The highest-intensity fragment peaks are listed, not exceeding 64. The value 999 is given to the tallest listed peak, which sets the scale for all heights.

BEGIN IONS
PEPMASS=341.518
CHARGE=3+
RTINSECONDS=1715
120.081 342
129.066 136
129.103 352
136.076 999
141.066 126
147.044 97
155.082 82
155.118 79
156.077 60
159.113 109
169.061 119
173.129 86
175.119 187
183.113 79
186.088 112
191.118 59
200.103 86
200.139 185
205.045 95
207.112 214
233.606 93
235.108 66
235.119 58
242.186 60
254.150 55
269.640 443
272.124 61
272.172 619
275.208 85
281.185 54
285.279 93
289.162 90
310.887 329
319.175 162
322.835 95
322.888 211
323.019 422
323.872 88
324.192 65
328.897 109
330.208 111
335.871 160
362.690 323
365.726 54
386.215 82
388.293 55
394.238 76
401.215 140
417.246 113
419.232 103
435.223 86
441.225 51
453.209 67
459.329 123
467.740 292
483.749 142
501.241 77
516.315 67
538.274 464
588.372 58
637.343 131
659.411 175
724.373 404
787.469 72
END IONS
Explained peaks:
mz,ion
272.172,y_2+
538.274,y_4+
269.640,y_4++
724.373,y_6+
362.690,y_6++
467.740,y_8-NH3++
175.119,y_1+
319.175,y_5++
401.215,y_3+
637.343,y_5+
169.061,b_2-NH3+
186.088,b_2+
419.232,y_7++
453.209,internal SVHE
Plausible peptides:
#1 ANISVHEPR (very strong)
Modified residues: none
Molecular formula: C43H71N15O14
Precursor neutral mass: 1021.532 Da
Order taken from the database: A1-N2

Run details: The peptides come from proteins digested with trypsin. MS instrument: Q Exactive HF.